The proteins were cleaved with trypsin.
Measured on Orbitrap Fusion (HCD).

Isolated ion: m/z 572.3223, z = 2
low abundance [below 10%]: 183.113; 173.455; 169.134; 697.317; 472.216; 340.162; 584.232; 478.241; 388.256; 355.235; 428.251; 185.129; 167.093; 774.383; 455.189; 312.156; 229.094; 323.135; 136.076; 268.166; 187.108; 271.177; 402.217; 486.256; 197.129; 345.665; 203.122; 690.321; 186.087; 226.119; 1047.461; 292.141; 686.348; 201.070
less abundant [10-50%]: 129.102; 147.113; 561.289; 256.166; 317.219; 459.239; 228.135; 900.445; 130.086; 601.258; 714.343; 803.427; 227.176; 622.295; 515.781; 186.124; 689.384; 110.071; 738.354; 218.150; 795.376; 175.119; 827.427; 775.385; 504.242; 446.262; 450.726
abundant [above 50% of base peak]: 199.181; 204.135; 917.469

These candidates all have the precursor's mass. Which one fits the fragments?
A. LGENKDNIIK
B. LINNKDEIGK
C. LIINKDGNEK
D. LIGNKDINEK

Option: B; peptide: LINNKDEIGK.

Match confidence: near certain
Explained peaks: y1 = 147.113 | y2 = 204.135 | y3 = 317.219 | y4 = 446.262 | y5 = 561.289 | y6 = 689.384 | y7 = 803.427 | y7^2 = 402.217 | y8 = 917.469 | y8^2 = 459.239 | y9^2 = 515.781 | b2 = 227.176 | b7 = 827.427 | y1-18 = 129.102 | y1-17 = 130.086 | y2-18 = 186.124 | y2-17 = 187.108 | y4-18 = 428.251 | y8-17 = 900.445 | y8-17^2 = 450.726 | a2 = 199.181 | IN internal = 228.135 | NN internal = 229.094 | NNKD internal = 472.216 | KDEI internal = 486.256